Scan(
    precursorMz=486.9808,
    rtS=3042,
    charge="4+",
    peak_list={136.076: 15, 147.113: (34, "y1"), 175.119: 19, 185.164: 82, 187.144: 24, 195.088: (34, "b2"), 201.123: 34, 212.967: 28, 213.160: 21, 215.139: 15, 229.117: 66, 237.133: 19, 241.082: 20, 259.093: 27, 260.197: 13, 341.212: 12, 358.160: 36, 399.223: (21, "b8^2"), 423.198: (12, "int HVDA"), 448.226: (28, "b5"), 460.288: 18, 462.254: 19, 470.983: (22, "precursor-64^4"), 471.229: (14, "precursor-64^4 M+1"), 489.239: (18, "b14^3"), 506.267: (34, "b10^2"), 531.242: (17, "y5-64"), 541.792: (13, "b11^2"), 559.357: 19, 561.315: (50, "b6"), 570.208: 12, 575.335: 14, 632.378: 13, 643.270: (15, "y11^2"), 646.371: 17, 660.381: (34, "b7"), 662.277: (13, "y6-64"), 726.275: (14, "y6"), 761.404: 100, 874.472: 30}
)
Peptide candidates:
1. HGPVGLVHVDAHMDM[Oxidation]ADK, tentative
2. HGPVGLVHVDAHM[Oxidation]DMADK, tentative
Source protein: Guanidino acid hydrolase, mitochondrial (AGMAT, A0A3Q1N858); Protein positions: 185-202; Species: Bos taurus; Observed mass: 1943.894 Da

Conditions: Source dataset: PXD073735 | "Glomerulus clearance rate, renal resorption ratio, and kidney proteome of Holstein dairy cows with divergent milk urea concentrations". Biological source: Bos taurus. Sample conditions: strain: German Holstein; material: kidney cortex and medulla; medium: total mixed ration, 15% crude protein. The proteins underwent trypsin digestion. Instrument of acquisition: Q Exactive HF.